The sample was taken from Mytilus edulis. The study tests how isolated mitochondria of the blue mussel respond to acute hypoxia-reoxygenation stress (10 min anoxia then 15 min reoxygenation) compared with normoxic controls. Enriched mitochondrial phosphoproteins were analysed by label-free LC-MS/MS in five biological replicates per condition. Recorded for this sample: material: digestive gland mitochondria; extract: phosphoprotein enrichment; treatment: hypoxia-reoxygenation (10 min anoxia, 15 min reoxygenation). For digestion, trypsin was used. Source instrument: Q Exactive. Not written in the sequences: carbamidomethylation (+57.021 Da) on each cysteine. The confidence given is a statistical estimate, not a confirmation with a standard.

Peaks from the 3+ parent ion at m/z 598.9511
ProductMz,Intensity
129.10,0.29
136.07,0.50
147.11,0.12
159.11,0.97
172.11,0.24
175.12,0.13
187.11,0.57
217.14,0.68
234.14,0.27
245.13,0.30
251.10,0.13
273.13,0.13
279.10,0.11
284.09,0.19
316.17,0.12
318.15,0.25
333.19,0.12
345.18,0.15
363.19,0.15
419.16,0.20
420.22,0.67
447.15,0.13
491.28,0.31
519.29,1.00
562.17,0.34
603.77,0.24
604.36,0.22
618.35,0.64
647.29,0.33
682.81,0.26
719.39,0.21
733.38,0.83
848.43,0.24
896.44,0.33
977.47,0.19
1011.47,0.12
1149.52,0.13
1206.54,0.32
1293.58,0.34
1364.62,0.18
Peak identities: 147.11 y1 | 234.14 y2 | 363.19 y3 | 491.28 y4 | 604.36 y5 | 719.39 y6 | 848.43 y7 | 977.47 y8 | 1149.52 y10 | 1206.54 y11 | 603.77 y11++ | 1293.58 y12 | 647.29 y12++ | 1364.62 y13 | 682.81 y13++ | 187.11 b2 | 318.15 b3 | 129.10 y1-H2O | 345.18 y3-H2O | 159.11 a2 | 217.14 internal ML-CO | 245.13 internal ML | 316.17 internal MLA
Best hit: SVMLASGGDEEDIKESK [very strong, 99%]
Share of listed intensity explained: 54%